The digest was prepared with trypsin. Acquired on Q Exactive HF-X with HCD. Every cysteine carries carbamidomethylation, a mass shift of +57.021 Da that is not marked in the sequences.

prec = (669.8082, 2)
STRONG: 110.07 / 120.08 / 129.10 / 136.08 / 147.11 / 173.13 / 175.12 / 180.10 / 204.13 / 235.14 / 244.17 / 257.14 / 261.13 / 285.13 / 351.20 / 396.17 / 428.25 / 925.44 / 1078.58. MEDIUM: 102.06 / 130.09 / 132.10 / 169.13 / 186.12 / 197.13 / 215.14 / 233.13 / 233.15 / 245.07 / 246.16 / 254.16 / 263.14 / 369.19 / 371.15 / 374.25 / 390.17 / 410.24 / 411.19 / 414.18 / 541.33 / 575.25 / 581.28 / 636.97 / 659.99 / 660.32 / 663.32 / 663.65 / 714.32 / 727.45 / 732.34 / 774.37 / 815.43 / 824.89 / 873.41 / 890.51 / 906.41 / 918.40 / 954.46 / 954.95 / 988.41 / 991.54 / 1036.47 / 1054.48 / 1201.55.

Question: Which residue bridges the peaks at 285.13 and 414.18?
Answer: Difference 129.05, in line with glutamate (E) (residue mass 129.04).

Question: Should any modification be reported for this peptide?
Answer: No modification to report.

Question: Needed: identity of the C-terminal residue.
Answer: The residue is lysine (K).

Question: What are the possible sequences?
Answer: HFEPTNFDFGK (99%)

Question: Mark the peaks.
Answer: 102.06 -> imm. E | 110.07 -> imm. H | 120.08 -> imm. F | 129.10 -> y1-H2O | 130.09 -> y1-NH3 | 147.11 -> y1 | 186.12 -> y2-H2O | 204.13 -> y2 | 257.14 -> a2 | 285.13 -> b2 | 351.20 -> y3 | 396.17 -> b3-H2O | 414.18 -> b3 | 575.25 -> int. PTNFD | 925.44 -> y8 | 988.41 -> b8 | 1036.47 -> y9-H2O | 1054.48 -> y9 | 1201.55 -> y10
Further peaks fit a co-eluting peptide: IM[Oxidation]STYSVIPSPK, charge 2, m/z 669.85; its peaks: 244.17 -> y2 | 261.13 -> b2 | 428.25 -> y4 | 541.33 -> y5 | 991.54 -> y9 | 1078.58 -> y10